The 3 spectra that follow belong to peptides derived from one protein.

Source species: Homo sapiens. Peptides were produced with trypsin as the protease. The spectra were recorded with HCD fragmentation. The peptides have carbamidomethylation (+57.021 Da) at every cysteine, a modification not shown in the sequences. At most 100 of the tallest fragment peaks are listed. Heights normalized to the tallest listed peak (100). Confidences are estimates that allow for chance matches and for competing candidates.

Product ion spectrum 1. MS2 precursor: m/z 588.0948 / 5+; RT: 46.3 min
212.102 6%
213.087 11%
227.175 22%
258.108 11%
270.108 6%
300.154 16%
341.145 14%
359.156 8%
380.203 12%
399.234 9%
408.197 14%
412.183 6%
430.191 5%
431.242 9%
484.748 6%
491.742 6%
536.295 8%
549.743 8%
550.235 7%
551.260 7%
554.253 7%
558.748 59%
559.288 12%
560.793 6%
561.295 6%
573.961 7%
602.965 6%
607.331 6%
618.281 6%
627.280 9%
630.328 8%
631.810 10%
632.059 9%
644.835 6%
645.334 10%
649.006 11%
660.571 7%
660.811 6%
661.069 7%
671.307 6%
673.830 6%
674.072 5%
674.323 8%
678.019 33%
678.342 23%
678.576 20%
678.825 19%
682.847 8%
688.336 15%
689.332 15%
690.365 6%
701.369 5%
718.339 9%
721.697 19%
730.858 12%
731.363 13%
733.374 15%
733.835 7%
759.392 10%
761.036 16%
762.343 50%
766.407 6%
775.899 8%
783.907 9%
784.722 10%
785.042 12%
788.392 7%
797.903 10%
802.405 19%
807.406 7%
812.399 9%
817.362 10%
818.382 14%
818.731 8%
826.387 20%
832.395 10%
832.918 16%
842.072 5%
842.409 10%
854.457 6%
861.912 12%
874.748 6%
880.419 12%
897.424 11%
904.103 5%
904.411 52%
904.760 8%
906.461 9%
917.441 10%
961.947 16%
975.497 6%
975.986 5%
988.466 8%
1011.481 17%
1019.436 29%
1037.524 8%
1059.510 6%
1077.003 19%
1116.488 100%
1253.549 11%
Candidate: ILADATAKMVEAAKGAAAHPDSEEQQQR
P(correct): 99%
Ion assignments: 1116.488 y9, 558.748 y9(2+), 904.411 y7, 762.343 y14(2+), 1019.436 y8, 227.175 b2, 826.387 y15(2+), 1077.003 y20(2+), 1011.481 y19(2+), 300.154 int(LAD), 761.036 y21(3+), 961.947 y18(2+), 688.336 y5, 861.912 y16(2+), 559.288 y4, 880.419 y25(3+), 897.424 y17(2+), 258.108 int(EQ), 1253.549 y10, 213.087 int(PD), 842.409 y24(3+) isotope, 784.722 y22(3+), 718.339 y20(3+), 627.280 y10(2+), 431.242 y3, 359.156 int(ADAT), 549.743 y9-18(2+), 550.235 y9-17(2+), 551.260 y15(3+), 733.835 y13(2+), 618.281 y10-18(2+), 671.307 y5-17, 842.072 y24(3+), 904.103 y26(3+)

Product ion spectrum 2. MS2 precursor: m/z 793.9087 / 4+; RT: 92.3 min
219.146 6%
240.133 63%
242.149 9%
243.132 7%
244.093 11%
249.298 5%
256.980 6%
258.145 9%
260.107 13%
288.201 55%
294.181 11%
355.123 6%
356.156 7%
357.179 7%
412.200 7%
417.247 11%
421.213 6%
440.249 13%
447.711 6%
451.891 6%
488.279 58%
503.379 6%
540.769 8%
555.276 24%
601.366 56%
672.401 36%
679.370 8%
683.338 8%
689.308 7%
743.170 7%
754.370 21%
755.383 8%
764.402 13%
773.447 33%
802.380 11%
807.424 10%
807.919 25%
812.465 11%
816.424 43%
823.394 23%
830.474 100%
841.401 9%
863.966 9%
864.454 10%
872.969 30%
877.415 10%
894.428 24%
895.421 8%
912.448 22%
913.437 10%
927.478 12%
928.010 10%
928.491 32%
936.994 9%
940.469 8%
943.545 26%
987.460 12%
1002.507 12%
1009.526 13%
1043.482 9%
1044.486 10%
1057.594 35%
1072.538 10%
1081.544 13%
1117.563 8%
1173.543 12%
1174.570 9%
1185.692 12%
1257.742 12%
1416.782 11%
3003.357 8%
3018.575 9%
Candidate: ASVPTIQDQASAMQLSQCAKNLGTALAELR
P(correct): 99%
Ion assignments: 830.474 y8, 240.133 b3-18, 488.279 y4, 601.366 y5, 288.201 y2, 816.424 y15(2+), 672.401 y6, 1057.594 y10, 773.447 y7, 928.491 y17-17(2+), 872.969 y16(2+), 943.545 y9, 807.919 y15-17(2+), 555.276 int(PTIQD), 764.402 y14-17(2+), 260.107 int(MQ), 1081.544 y20(2+), 440.249 int(PTIQ), 1002.507 y18(2+), 1185.692 y11, 417.247 y3, 812.465 y8-18, 244.093 int(QD), 864.454 y16-17(2+), 807.424 y15-18(2+), 1072.538 y20-18(2+), 258.145 b3, 936.994 y17(2+), 863.966 y16-18(2+), 242.149 int(IQ), 679.370 b7-18, 940.469 b9, 243.132 int(EL)

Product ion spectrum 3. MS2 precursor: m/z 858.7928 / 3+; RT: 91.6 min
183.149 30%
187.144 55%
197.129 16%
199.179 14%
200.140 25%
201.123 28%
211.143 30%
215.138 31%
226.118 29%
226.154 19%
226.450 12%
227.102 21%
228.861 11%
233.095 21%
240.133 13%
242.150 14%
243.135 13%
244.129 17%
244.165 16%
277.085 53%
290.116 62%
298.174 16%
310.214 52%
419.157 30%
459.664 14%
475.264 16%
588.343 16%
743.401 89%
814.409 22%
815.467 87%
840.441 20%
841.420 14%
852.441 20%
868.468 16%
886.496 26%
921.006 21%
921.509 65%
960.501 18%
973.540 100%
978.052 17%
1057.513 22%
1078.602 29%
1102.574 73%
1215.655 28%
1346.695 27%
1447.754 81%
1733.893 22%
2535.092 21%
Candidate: AAM(+15.99)EPIVISAKTMLESAGGLIQTAR
P(correct): 99%
Ion assignments: 973.540 y10, 815.467 y8, 1447.754 y14, 1102.574 y11, 290.116 b3, 277.085 int(M(+15.99)E), 215.138 int(LE-28), 419.157 b4, 183.149 int(PI-28), 211.143 int(PI), 226.118 b3-64, 1078.602 y21(2+), 1215.655 y12, 201.123 int(IS), 1346.695 y13, 886.496 y9, 200.140 int(AK), 1733.893 y17, 233.095 int(TM), 227.102 int(EP), 475.264 y4, 588.343 y5, 242.150 int(IQ), 243.135 int(LE)

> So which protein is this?
Talin-1 (TLN1, Q9Y490).